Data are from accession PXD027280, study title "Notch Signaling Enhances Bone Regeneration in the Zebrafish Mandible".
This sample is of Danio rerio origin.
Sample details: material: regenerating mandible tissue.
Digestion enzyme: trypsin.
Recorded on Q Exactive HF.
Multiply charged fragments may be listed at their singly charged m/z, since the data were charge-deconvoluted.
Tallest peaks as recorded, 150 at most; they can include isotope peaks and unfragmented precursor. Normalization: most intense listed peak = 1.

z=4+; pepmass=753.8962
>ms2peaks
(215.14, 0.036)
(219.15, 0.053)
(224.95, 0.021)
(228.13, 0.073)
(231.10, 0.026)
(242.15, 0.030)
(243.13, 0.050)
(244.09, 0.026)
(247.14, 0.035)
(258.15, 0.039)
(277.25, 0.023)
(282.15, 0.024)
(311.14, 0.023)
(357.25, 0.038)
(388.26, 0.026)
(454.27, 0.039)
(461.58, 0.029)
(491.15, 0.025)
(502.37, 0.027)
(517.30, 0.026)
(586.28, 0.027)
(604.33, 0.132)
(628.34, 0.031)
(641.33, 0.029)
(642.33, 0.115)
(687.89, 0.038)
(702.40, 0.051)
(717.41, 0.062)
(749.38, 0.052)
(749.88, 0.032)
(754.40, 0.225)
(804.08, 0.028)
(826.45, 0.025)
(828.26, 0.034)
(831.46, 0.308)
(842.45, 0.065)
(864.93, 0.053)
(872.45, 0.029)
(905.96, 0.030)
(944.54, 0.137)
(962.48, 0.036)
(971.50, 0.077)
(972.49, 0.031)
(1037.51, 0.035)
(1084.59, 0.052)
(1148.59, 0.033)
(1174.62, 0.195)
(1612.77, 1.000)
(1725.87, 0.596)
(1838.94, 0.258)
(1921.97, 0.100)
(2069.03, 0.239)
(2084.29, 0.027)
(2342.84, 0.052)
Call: RDENFRPAPSLVDDLLTELNISEIQK
Estimated confidence: 90%
Calculated mass: 3011.5564 Da; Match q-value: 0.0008; Protein's organism: Danio rerio; Stretches of unproven order: R1-L11, T17-E18, I24-K26
Identified fragments: 388.26: y3, 517.30: y4, 604.33: y5, 717.41: y6, 831.46: y7, 944.54: y8, 1174.62: y10, 642.33: b11^2, 461.58: b12^3, 749.38: b13^2, 1612.77: b14, 1725.87: b15, 1838.94: b16, 2069.03: b18, 1148.59: b20^2, 258.15: y2-17, 1921.97: b17-18, 215.14: int. LT, 228.13: int. LN, 231.10: int. TE, 242.15: int. IQ, 243.13: int. EL, 244.09: int. EN, 749.88: b13^2+i